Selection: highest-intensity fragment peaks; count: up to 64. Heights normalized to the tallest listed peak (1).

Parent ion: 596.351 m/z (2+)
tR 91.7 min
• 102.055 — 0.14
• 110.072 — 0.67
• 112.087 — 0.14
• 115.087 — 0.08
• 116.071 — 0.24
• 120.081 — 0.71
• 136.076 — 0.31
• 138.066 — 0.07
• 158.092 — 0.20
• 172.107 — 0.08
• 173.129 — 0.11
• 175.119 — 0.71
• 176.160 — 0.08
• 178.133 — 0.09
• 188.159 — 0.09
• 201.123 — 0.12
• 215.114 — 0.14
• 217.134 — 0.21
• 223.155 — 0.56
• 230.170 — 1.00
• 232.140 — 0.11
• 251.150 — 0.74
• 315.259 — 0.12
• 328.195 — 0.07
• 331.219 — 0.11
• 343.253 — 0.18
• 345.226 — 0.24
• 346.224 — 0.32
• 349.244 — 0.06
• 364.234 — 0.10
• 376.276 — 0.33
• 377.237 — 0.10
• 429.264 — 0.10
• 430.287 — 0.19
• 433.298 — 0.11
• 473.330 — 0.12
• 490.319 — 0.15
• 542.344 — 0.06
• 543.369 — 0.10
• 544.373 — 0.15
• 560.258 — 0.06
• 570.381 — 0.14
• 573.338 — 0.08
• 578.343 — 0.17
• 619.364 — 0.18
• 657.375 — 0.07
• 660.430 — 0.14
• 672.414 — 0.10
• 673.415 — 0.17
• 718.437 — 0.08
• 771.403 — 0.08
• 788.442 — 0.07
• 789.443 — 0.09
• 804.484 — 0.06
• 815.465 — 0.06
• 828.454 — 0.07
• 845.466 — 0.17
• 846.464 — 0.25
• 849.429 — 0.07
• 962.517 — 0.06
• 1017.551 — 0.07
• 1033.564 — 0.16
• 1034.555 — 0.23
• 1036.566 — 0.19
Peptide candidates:
1) (+229.16)-FLEVEIGR (confident, 99%)
Matched intensity: 35% | Cleavages seen: 7 of 7
Peak identities: 175.12 -> y(1) | 232.14 -> y(2) | 345.23 -> y(3) | 573.34 -> y(5) | 815.47 -> y(7) | 377.24 -> b(1) | 490.32 -> b(2) | 619.36 -> b(3) | 718.44 -> b(4) | 158.09 -> y(1)-NH3 | 215.11 -> y(2)-NH3 | 328.20 -> y(3)-NH3 | 349.24 -> a(1) | 102.06 -> imm E | 112.09 -> imm R-NH3 | 120.08 -> imm F | 230.17 -> whole tag

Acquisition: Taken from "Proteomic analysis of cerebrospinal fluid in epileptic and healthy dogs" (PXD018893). Taxon: Canis lupus familiaris. Experimental condition: material: cerebrospinal fluid. Cleavage enzyme: trypsin. Which instrument? Q Exactive Plus.